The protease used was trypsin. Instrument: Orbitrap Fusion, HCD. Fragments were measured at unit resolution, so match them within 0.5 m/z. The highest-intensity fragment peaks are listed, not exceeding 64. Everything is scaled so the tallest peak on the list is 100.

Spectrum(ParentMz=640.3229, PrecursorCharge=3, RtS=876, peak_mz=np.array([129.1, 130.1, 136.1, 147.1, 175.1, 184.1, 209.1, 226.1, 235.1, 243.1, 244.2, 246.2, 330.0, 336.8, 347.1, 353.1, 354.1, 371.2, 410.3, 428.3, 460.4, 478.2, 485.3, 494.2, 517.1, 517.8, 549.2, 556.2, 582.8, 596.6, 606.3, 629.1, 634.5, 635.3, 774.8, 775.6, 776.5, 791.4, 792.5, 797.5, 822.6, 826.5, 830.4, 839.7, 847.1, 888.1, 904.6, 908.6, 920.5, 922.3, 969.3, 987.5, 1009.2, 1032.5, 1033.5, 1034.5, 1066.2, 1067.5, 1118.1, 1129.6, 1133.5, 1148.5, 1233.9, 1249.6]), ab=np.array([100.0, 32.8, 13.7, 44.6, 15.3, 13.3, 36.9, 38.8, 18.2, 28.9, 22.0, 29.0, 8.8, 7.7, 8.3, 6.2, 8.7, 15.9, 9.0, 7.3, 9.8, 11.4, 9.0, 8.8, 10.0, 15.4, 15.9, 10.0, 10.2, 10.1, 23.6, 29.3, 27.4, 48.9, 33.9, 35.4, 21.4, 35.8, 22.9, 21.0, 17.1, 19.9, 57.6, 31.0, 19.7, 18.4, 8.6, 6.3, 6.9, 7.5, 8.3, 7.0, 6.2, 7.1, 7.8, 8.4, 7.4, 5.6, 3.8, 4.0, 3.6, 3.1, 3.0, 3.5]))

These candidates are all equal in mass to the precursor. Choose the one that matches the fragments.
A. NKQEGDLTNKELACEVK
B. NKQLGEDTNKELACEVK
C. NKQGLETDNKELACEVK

C (NKQGLETDNKELACEVK).

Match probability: 0.99
Explained peaks: 129.1 = y1-H2O+; 147.1 = y1+; 226.1 = b2-NH3+; 243.1 = b2+; 246.2 = y2+; 353.1 = b3-H2O+; 354.1 = b3-NH3+; 371.2 = b3+; 410.3 = b4-H2O+; 428.3 = b4+; 460.4 = y8++ or y12+++; 478.2 = y4+; 517.1 = y14+++ or y9++; 549.2 = y5+; 556.2 = b10-NH3++ or b10-H2O++; 629.1 = b11++; 634.5 = precursor-H2O+++; 774.8 = y14++; 791.4 = y7+; 792.5 = y7+ 13C; 1033.5 = y9+; 1148.5 = y10+; 1249.6 = y11+